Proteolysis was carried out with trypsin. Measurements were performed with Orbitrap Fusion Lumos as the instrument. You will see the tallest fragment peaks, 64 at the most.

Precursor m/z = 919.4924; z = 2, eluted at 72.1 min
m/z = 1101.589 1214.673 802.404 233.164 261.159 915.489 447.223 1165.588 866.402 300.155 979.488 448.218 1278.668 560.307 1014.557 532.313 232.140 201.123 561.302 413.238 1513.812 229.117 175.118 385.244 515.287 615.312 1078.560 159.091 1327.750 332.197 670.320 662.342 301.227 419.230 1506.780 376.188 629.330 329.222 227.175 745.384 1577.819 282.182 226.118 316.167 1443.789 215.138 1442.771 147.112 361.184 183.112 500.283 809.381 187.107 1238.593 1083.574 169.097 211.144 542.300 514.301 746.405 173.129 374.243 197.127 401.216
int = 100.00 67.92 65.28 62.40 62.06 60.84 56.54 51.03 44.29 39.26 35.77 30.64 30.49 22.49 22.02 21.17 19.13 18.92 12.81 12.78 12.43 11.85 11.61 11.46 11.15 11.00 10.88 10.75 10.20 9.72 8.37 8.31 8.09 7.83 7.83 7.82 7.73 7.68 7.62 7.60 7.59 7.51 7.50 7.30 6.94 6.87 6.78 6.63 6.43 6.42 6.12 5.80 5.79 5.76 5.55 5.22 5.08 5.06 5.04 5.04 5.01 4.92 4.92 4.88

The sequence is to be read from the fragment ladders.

The 2+ precursor at m/z 919.4924 corresponds to a neutral mass of 1836.970 Da.

Series: y; read from: C-terminus; start: water plus a proton (19.018):
y1 175.118: +156.100 = R
y2 232.140: +57.022 = G
y3 361.184: +129.044 = E
y4 448.218: +87.034 = S
y5 561.302: +113.084 = L/I
y6 662.342: +101.040 = T
y7 809.381: +147.039 = M(+15.99)
y8 866.402: +57.021 = G
y9 979.488: +113.086 = L/I
y10 1078.560: +99.072 = V
y11 1165.588: +87.028 = S
y12 1278.668: +113.080 = L/I
y14 1506.780: +228.112 = a mass that would fit D + L/I, or E + V, or M + P
y15 1577.819: +71.039 = A
Interval from the last y ion to the full peptide (MH+): 260.16 = a mass that would fit F + L/I

The b ions, taken from the N-terminus, build up from a proton (1.007):
b2 261.159: +260.152 = a mass that would fit F + L/I
b3 332.197: +71.038 = A
b4 447.223: +115.026 = D
b5 560.307: +113.084 = L/I

So far the sequence reads (260.152 Da)ADLLSVLGM[Oxidation]TLSEGR, with masses in place of the unread parts. Each L may be isoleucine.

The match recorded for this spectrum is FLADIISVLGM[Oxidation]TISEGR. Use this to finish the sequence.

Gap 260.152 -> FL (260.152)
Peptide mass: 1836.966 Da (calculated).

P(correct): 0.99
Annotated peaks: 175.12 y1+, 232.14 y2+, 361.18 y3+, 448.22 y4+, 561.30 y5+, 662.34 y6+, 809.38 y7+, 866.40 y8+, 979.49 y9+, 1078.56 y10+, 1165.59 y11+, 1278.67 y12+, 1506.78 y14+, 1577.82 y15+, 261.16 b2+, 332.20 b3+, 447.22 b4+, 560.31 b5+, 802.40 y8-CH4SO+, 915.49 y9-CH4SO+, 1014.56 y10-CH4SO+, 1101.59 y11-CH4SO+, 1214.67 y12-CH4SO+, 1327.75 y13-CH4SO+, 745.38 y14-NH3++, 1513.81 y15-CH4SO+, 542.30 b5-H2O+, 233.16 a2+, 419.23 a4+, 532.31 a5+, 169.10 int. SV-H2O, 173.13 int. IS-CO, 183.11 int. IS-H2O, 187.11 int. SV, 197.13 int. TI-H2O, 201.12 int. IS, 215.14 int. TI, 227.18 int. II, 229.12 int. DI, 300.16 int. LAD, 413.24 int. LADI